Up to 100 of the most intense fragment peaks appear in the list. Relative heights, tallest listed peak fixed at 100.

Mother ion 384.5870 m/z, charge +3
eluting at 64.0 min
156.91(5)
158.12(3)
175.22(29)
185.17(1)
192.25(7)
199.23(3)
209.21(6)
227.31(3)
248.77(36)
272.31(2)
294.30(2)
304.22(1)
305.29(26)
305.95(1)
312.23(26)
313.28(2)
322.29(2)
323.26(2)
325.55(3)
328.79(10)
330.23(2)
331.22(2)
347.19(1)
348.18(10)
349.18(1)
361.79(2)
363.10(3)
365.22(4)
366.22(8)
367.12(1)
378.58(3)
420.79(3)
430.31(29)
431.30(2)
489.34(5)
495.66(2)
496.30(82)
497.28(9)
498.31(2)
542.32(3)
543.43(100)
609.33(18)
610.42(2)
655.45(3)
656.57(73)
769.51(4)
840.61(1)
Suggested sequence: [TMT6plex]-TVIIIAHR
ID confidence: confident
Alternatives: n/a
Mods: a TMT 6/10/11-plex tag on the N-terminus | Molecular formula: C50[13C]4H95N14[15N]O12 | Monoisotopic mass: 1150.7389 Da | Precursor error: +0.2 ppm | Explained intensity: 88% | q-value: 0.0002 | Measured neutral mass: 1150.739 Da
Ions assigned: 175.22 (y1), 312.23 (y2), 192.25 (y3++), 496.30 (y4), 248.77 (y4++), 609.33 (y5), 305.29 (y5++), 361.79 (y6++), 331.22 (b1), 430.31 (b2), 543.43 (b3), 656.57 (b4), 328.79 (b4++), 769.51 (b5), 840.61 (b6), 420.79 (b6++), 489.34 (b7++), 365.22 (y3-H2O), 366.22 (y3-NH3), 367.12 (y3-NH3 M+1), 431.30 (b2 M+1), 497.28 (y4 M+1), 610.42 (y5 M+1)

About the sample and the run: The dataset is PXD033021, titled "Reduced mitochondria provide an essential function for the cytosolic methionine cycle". The sample analysed here came from Paratrimastix pyriformis. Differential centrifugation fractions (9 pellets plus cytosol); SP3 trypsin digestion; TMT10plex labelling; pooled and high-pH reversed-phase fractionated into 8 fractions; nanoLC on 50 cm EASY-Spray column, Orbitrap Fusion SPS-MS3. Proteolytic enzyme: trypsin. Acquired on Orbitrap Fusion with CID. The fragment scans are low resolution (about ±0.5 m/z).